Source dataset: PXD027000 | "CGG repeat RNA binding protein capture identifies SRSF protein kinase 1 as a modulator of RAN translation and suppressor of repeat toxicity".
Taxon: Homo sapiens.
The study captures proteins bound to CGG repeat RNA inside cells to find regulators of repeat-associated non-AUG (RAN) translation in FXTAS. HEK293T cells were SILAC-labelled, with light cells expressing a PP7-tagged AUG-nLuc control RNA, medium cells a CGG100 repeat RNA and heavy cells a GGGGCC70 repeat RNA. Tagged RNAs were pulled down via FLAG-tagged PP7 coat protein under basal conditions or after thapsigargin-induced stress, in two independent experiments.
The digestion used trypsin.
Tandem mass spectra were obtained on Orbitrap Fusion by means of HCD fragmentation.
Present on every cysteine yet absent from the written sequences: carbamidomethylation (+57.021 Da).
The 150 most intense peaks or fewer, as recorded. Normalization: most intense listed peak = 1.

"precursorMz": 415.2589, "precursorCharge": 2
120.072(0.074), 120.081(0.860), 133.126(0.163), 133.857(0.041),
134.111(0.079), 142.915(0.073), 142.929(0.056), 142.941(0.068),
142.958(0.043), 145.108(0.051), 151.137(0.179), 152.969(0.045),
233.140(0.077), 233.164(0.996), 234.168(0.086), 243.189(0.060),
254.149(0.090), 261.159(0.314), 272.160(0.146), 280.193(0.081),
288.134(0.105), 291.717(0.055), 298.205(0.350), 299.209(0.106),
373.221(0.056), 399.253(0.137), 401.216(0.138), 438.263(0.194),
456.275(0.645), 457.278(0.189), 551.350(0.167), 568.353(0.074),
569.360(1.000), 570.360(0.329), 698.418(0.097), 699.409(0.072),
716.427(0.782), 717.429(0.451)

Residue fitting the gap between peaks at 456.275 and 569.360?
The spacing of 113.085 matches leucine or isoleucine (L/I), whose residue mass is 113.084.

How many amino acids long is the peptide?
7 amino acid residues.

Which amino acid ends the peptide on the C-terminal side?
Lysine (K).

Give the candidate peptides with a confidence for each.
  IFIGTFK(+4.03) (confident)

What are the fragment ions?
imm(F) at 120.081 | y1-H2O at 133.126 | y1-NH3 at 134.111 | y1 at 151.137 | a2 at 233.164 | a2 isotope at 234.168 | internal IGT-H2O at 254.149 | b2 at 261.159 | internal IGT at 272.160 | y2-H2O at 280.193 | y2 at 298.205 | y2 isotope at 299.209 | y3 at 399.253 | y4-H2O at 438.263 | y4 at 456.275 | y4 isotope at 457.278 | y5-H2O at 551.350 | y5 at 569.360 | y5 isotope at 570.360 | y6-H2O at 698.418 | y6 at 716.427 | y6 isotope at 717.429

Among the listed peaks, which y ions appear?
y1, y2, y3, y4, y5 and y6.

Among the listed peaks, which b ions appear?
b2.